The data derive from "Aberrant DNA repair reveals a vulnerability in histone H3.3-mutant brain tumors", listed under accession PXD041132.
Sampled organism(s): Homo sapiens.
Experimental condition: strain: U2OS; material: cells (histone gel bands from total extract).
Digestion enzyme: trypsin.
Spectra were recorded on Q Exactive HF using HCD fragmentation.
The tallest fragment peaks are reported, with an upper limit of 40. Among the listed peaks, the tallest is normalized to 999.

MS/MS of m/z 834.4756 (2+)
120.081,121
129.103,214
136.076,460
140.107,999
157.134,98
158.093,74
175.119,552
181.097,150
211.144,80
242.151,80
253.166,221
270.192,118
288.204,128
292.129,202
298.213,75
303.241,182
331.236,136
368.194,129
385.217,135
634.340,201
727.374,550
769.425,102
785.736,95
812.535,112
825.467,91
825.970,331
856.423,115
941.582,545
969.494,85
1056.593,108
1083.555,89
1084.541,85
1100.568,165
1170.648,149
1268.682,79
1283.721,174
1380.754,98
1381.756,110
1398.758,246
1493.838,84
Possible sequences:
  IRDLNDEINK(prop)LLR | 90%
Mods: propionylation on K10; Molecular formula: C72H126N22O23; Monoisotopic mass: 1666.9366 Da; Share of listed intensity explained: 59%; Cleavages seen: 11 of 12; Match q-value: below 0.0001; Residues whose order the peaks leave open: I1-R2
Annotation:
- y1+ +R, 175.119
- y2+ +L, 288.204
- y6+, 812.535
- y7+ +E, 941.582
- y8+ +D, 1056.593
- y9+ +N, 1170.648
- y10+ +L, 1283.721
- y11+ +D, 1398.758
- b2+ +IR, 270.192
- b3+ +D, 385.217
- b6+ +LND, 727.374
- b7+ +E, 856.423
- b8+ +I, 969.494
- b9+ +N, 1083.555
- b10++ +K(prop), 634.340
- b11+ +L, 1380.754
- b12+ +L, 1493.838
- y1-NH3+, 158.093
- y11-NH3+, 1381.756
- y12-NH3++, 769.425
- b2-NH3+, 253.166
- b3-NH3+, 368.194
- precursor-H2O++, 825.467
- precursor-NH3++, 825.970
- int. K(prop)L, 298.213